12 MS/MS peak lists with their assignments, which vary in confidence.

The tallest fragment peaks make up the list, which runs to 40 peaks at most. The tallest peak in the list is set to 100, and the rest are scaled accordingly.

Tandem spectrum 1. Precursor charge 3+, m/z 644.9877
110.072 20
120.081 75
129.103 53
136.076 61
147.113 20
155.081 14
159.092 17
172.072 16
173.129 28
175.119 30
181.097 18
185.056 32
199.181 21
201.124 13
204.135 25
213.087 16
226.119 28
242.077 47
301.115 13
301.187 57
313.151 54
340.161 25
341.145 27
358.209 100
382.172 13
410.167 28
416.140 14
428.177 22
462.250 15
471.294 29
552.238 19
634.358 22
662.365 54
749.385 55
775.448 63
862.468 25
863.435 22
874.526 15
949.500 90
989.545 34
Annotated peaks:
| m/z | ion |
|---|---|
| 147.113 | y1 |
| 204.135 | y2 |
| 863.435 | y8 |
| 129.103 | y1-18 |
| 136.076 | imm. Y |
Leading candidate: YQPQNPDLIATLC[Carbamidomethyl]VDGK via the M+1 peak
Assignment confidence: low, 40%

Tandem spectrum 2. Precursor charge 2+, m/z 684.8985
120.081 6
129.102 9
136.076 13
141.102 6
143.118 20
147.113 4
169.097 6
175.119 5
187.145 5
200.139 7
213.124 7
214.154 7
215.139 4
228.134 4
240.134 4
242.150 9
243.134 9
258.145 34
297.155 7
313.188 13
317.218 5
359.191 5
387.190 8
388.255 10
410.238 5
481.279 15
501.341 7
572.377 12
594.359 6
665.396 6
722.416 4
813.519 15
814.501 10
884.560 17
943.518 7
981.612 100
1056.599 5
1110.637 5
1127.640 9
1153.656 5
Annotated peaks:
| m/z | ion |
|---|---|
| 147.113 | y1 |
| 317.218 | y3 |
| 388.255 | y4 |
| 501.341 | y5 |
| 572.377 | y6 |
| 813.519 | y9 |
| 884.560 | y10 |
| 981.612 | y11 |
| 258.145 | b3 |
| 387.190 | b4 |
| 129.102 | y1-18 |
| 240.134 | b3-18 |
| 359.191 | a4 |
| 141.102 | PA-28 internal |
| 169.097 | PA internal |
| 215.139 | LE-28 internal |
| 242.150 | GAL internal |
| 243.134 | LE internal |
| 297.155 | PAGA internal |
| 313.188 | AGAL internal |
| 410.238 | PAGAL internal |
| 481.279 | PAGALA internal |
Leading candidate: SGLEPAGALAIAGLK via the M+1 peak
Assignment confidence: very high, 99%
Backbone bonds with an ion: 9 of 14

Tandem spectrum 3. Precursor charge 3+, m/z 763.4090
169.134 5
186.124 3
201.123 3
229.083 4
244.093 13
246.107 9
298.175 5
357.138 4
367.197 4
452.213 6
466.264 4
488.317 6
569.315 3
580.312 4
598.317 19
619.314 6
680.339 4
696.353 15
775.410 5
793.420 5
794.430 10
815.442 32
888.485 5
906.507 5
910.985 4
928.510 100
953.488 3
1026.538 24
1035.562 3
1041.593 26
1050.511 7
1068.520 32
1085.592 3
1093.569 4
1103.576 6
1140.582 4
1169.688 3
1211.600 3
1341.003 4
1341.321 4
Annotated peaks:
| m/z | ion |
|---|---|
| 367.197 | y3 |
| 466.264 | y4 |
| 696.353 | y6 |
| 953.488 | y9 |
| 1068.520 | y10 |
| 680.339 | b7 |
| 793.420 | b8 |
| 906.507 | b9 |
| 1050.511 | y10-18 |
| 775.410 | b8-18 |
| 888.485 | b9-18 |
| 1103.576 | b12-18 |
Leading candidate: EGTGVHVILAGSVN[Deamidated]GTVTEVGYK
Assignment confidence: moderate, 80%
Not ruled out: EGTGVHVILAGSVNGTVTEVGYK via the M+1 peak - very low, 10%

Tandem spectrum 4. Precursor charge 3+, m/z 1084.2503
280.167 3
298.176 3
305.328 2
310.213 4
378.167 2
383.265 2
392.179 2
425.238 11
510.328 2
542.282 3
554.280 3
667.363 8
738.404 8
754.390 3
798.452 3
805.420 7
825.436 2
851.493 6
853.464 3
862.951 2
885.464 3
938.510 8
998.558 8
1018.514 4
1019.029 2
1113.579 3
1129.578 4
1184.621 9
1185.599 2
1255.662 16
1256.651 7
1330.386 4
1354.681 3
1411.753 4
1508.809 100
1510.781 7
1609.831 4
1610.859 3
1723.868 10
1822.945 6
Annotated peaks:
| m/z | ion |
|---|---|
| 798.452 | y7 |
| 885.464 | y8 |
| 998.558 | y9 |
| 1113.579 | y10 |
| 1184.621 | y11 |
| 1255.662 | y12 |
| 1411.753 | y14 |
| 1508.809 | y15 |
| 1609.831 | y16 |
| 805.420 | y16^2 |
| 1723.868 | y17 |
| 1822.945 | y18 |
| 1019.029 | y20^2 |
| 298.176 | b3 |
| 510.328 | b5 |
| 754.390 | b7 |
| 938.510 | b9 |
| 280.167 | b3-18 |
| 310.213 | PLV internal |
| 378.167 | YDV internal |
| 392.179 | LYD internal |
| 425.238 | PLVD internal |
| 554.280 | PLVDE internal |
| 667.363 | PLVDEL internal |
Leading candidate: LSPLVDELALYDVVNTPGVAADLSH[Carbamidomethyl]ISSVAK
Assignment confidence: moderate, 65%

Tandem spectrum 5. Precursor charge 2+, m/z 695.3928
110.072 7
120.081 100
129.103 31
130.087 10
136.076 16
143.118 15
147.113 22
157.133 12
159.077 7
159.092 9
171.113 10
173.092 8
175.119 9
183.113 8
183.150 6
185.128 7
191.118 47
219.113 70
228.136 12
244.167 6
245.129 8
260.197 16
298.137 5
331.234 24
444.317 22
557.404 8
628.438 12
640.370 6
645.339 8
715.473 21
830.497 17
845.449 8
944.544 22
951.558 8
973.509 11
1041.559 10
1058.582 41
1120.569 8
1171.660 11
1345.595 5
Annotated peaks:
| m/z | ion |
|---|---|
| 147.113 | y1 |
| 260.197 | y2 |
| 331.234 | y3 |
| 444.317 | y4 |
| 557.404 | y5 |
| 628.438 | y6 |
| 715.473 | y7 |
| 830.497 | y8 |
| 944.544 | y9 |
| 1058.582 | y10 |
| 1171.660 | y11 |
| 219.113 | b2 |
| 129.103 | y1-18 |
| 130.087 | y1-17 |
| 1041.559 | y10-17 |
| 191.118 | a2 |
| 157.133 | AL-28 internal |
| 159.077 | SA internal |
| 185.128 | AL internal |
| 228.136 | LN internal |
| 120.081 | imm. F |
Leading candidate: FALNNN[Deamidated]SALLALK
Assignment confidence: very high, 98%
Backbone bonds with an ion: 11 of 12

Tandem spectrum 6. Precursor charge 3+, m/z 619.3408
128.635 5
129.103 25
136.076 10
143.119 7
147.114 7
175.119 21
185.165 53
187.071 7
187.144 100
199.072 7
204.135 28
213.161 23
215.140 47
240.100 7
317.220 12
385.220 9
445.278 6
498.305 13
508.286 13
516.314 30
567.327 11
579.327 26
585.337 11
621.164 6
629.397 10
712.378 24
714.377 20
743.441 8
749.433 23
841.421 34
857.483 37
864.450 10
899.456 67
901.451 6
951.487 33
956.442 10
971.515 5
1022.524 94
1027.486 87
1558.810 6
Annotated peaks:
| m/z | ion |
|---|---|
| 147.114 | y1 |
| 204.135 | y2 |
| 317.220 | y3 |
| 445.278 | y4 |
| 516.314 | y5 |
| 629.397 | y6 |
| 743.441 | y7 |
| 857.483 | y8 |
| 385.220 | b3 |
| 498.305 | b4 |
| 585.337 | b5 |
| 714.377 | b6 |
| 899.456 | b8 |
| 129.103 | y1-18 |
| 567.327 | b5-18 |
Leading candidate: RIDLSEQGVNNLAQLGK via the M+1 peak
Assignment confidence: very high, 99%
Backbone bonds with an ion: 13 of 16

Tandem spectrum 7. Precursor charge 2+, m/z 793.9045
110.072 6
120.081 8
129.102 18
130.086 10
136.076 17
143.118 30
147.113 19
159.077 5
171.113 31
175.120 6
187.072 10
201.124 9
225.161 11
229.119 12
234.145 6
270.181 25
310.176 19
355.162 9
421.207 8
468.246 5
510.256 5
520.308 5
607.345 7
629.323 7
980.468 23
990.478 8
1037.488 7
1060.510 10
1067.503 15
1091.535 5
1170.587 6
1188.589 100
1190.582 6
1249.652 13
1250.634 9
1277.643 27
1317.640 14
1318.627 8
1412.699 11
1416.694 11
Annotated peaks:
| m/z | ion |
|---|---|
| 147.113 | y1 |
| 310.176 | y2 |
| 520.308 | y4 |
| 607.345 | y5 |
| 990.478 | y8 |
| 1091.535 | y9 |
| 1188.589 | y10 |
| 1317.640 | y11 |
| 1416.694 | y12 |
| 171.113 | b2 |
| 270.181 | b3 |
| 980.468 | b9 |
| 1067.503 | b10 |
| 1277.643 | b12 |
| 129.102 | y1-18 |
| 130.086 | y1-17 |
| 1170.587 | y10-18 |
| 143.118 | a2 |
| 201.124 | VE-28 internal |
| 229.119 | VE internal |
| 120.081 | imm. F |
| 136.076 | imm. Y |
Leading candidate: GIVEPTFVDSPLYK, carrying a sodium ion in place of a proton (+21.982 Da) at an undetermined site
Assignment confidence: high, 90%

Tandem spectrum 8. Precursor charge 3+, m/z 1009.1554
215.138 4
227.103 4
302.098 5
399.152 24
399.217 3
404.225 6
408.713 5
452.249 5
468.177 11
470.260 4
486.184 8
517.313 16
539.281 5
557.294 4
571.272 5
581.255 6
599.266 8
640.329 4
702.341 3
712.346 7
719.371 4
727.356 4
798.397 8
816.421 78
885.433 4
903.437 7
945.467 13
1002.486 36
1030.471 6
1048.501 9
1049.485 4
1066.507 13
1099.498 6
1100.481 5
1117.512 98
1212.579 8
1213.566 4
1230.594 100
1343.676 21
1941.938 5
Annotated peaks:
| m/z | ion |
|---|---|
| 404.225 | y4 |
| 517.313 | y5 |
| 719.371 | y7 |
| 816.421 | y8 |
| 408.713 | y8^2 |
| 945.467 | y9 |
| 1002.486 | y10 |
| 1117.512 | y11 |
| 1230.594 | y12 |
| 1343.676 | y13 |
| 1941.938 | y19 |
| 215.138 | b2 |
| 702.341 | y7-17 |
| 1099.498 | y11-18 |
| 1100.481 | y11-17 |
| 1212.579 | y12-18 |
| 1213.566 | y12-17 |
| 470.260 | b5-18 |
| 557.294 | b6-18 |
| 903.437 | b10-18 |
| 1066.507 | b11-18 |
| 227.103 | PE internal |
| 302.098 | EGD internal |
| 399.152 | PEGD internal |
| 486.184 | PEGDS internal |
| 571.272 | PSDITG internal |
| 599.266 | PEGDSL internal |
Leading candidate: TLTTASTSASYPEGDSLILN[Deamidated]GEPSDITGAR
Assignment confidence: high, 90%
Backbone bonds with an ion: 11 of 29

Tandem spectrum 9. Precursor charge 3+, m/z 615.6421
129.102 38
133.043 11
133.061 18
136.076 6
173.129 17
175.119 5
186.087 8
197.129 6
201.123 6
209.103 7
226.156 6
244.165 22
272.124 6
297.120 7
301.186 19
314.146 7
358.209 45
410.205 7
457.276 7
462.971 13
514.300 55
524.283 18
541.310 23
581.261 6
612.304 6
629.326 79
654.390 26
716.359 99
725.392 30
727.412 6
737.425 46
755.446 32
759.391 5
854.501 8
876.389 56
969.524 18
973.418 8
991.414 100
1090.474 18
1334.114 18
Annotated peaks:
| m/z | ion |
|---|---|
| 244.165 | y2 |
| 301.186 | y3 |
| 358.209 | y4 |
| 457.276 | y5 |
| 514.300 | y6 |
| 629.326 | y7 |
| 716.359 | y8 |
| 876.389 | y9 |
| 991.414 | y10 |
| 1090.474 | y11 |
| 541.310 | b5 |
| 654.390 | b6 |
| 755.446 | b7 |
| 854.501 | b8 |
| 969.524 | b9 |
| 129.102 | y1-18 |
| 226.156 | y2-18 |
| 612.304 | y7-17 |
| 973.418 | y10-18 |
| 524.283 | b5-17 |
| 737.425 | b7-18 |
| 173.129 | TV-28 internal |
| 186.087 | QG internal |
| 201.123 | TV internal |
| 272.124 | N[Deamidated]GV internal |
| 314.146 | QGQ internal |
| 133.043 | imm. C(cam) |
Leading candidate: KVQGQLTVDC[Carbamidomethyl]SN[Deamidated]GVGGPK
Assignment confidence: very high, 99%
Backbone bonds with an ion: 12 of 17

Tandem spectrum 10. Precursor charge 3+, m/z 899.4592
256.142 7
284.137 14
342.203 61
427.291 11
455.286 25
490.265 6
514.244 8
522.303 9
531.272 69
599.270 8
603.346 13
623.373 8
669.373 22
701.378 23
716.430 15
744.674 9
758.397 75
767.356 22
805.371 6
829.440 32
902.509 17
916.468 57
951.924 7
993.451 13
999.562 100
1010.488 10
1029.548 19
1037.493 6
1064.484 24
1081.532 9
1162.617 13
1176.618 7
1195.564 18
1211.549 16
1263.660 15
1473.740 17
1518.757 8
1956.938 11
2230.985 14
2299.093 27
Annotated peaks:
| m/z | ion |
|---|---|
| 531.272 | y4 |
| 701.378 | y6 |
| 758.397 | y7 |
| 829.440 | y8 |
| 916.468 | y9 |
| 1029.548 | y10 |
| 1176.618 | y11 |
| 1473.740 | y14 |
| 342.203 | b3 |
| 455.286 | b4 |
| 623.373 | b6 |
| 1518.757 | b15 |
| 514.244 | y4-17 |
| 1956.938 | y19-18 |
| 427.291 | a4 |
| 599.270 | PVADTD internal |
Leading candidate: VELIPAPVADTDPEAFLSAGGIPC[Carbamidomethyl]VR via the M+2 peak
Assignment confidence: high, 90%
Backbone bonds with an ion: 11 of 25

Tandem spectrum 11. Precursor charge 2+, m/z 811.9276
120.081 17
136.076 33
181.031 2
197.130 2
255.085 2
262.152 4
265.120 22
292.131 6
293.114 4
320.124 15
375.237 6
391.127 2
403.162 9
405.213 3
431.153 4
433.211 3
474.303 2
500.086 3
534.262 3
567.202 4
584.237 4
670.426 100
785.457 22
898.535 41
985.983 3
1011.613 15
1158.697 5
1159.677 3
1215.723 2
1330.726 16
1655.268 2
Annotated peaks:
| m/z | ion |
|---|---|
| 262.152 | y2 |
| 375.237 | y3 |
| 474.303 | y4 |
| 670.426 | y6 |
| 785.457 | y7 |
| 898.535 | y8 |
| 1011.613 | y9 |
| 1158.697 | y10 |
| 1215.723 | y11 |
| 1330.726 | y12 |
| 293.114 | b2 |
| 265.120 | a2 |
| 197.130 | PV internal |
| 320.124 | N[Deamidated]GF internal |
| 433.211 | N[Deamidated]GFI internal |
| 120.081 | imm. F |
| 136.076 | imm. Y |
Leading candidate: YEN[Deamidated]GFILDPVVISR
Assignment confidence: high, 90%
Backbone bonds with an ion: 10 of 13

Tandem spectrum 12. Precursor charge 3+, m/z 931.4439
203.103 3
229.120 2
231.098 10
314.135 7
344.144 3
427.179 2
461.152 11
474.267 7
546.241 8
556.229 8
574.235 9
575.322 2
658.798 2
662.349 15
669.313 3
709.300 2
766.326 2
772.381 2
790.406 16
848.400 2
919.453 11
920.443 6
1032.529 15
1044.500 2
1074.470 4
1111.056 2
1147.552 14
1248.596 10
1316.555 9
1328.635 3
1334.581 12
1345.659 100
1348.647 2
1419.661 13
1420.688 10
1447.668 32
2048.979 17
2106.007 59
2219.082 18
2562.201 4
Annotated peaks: no assignments
Leading candidate: unknown

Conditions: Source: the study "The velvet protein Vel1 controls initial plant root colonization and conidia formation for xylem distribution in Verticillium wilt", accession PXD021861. Biological source: Verticillium dahliae JR2. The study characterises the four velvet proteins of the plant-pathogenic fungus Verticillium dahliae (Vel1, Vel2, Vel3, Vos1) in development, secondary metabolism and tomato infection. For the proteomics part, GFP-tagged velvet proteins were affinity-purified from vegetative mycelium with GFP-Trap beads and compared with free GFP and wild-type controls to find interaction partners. The digestion used trypsin. Instrument used: Q Exactive HF. Multiply charged fragments may be listed at their singly charged m/z, since the data were charge-deconvoluted.